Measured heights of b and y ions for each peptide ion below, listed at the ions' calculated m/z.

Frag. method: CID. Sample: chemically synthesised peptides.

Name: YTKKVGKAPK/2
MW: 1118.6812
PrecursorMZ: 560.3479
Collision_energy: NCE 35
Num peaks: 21
244.166 44 y2
265.118 6 b2
315.203 27 y3
364.245 5 y7++
393.213 15 b3
428.292 64 y8++
438.769 8 b8++
443.298 5 y4
478.816 47 y9++
487.295 38 b9++
500.319 63 y5
521.308 39 b4
599.388 73 y6
620.377 42 b5
677.398 10 b6
727.482 100 y7
805.493 44 b7
855.577 27 y8
876.530 59 b8
956.625 3 y9
973.583 5 b9

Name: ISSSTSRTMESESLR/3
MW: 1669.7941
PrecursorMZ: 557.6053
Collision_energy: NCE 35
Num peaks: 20
175.119 3 y1
201.123 8 b2
288.203 3 y2
360.188 3 b7++
375.187 6 b4
410.712 4 b8++
426.200 6 y7++
476.235 8 b5
504.278 4 y4
540.753 13 b10++
584.269 1 b11++
591.310 8 y5
598.290 14 y10++
648.814 23 y11++
692.330 30 y12++
719.368 1 b7
720.352 10 y6
735.846 100 y13++
748.849 1 b14++
779.362 52 y14++

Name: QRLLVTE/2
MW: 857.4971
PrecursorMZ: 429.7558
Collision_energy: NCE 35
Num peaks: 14
148.060 26 y1
249.108 91 y2
285.167 6 b2
305.705 1 b5++
348.177 17 y3
356.229 17 b6++
365.727 1 y6++
398.251 6 b3
461.261 2 y4
511.335 26 b4
574.345 5 y5
610.404 100 b5
711.451 45 b6
730.446 1 y6

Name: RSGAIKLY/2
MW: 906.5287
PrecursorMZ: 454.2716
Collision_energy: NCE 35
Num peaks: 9
182.081 12 y1
295.165 32 y2
307.193 1 b6++
363.735 100 b7++
372.199 11 b4
423.260 10 y3
485.283 30 b5
613.378 83 b6
726.462 6 b7

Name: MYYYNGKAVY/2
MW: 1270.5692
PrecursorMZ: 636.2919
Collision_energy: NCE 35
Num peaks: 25
182.081 11 y1
269.155 5 y5++
281.150 6 y2
295.111 24 b2
326.177 2 y6++
352.187 5 y3
407.708 1 y7++
458.174 19 b3
460.702 3 b7++
480.282 5 y4
489.240 11 y8++
496.221 18 b8++
537.303 33 y5
545.755 76 b9++
570.772 7 y9++
621.238 12 b4
651.346 13 y6
735.281 8 b5
792.302 2 b6
814.409 22 y7
920.397 5 b7
977.473 50 y8
991.434 27 b8
1090.503 100 b9
1140.536 4 y9

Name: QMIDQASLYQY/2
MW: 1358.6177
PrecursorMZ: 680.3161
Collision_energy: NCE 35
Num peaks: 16
260.106 2 b2
310.140 30 y2
373.190 8 b3
473.203 48 y3
488.217 5 b4
586.287 21 y4
616.276 16 b5
673.319 2 y5
687.313 16 b6
744.356 14 y6
774.345 29 b7
872.415 6 y7
887.429 100 b8
987.442 11 y8
1050.492 48 b9
1178.551 21 b10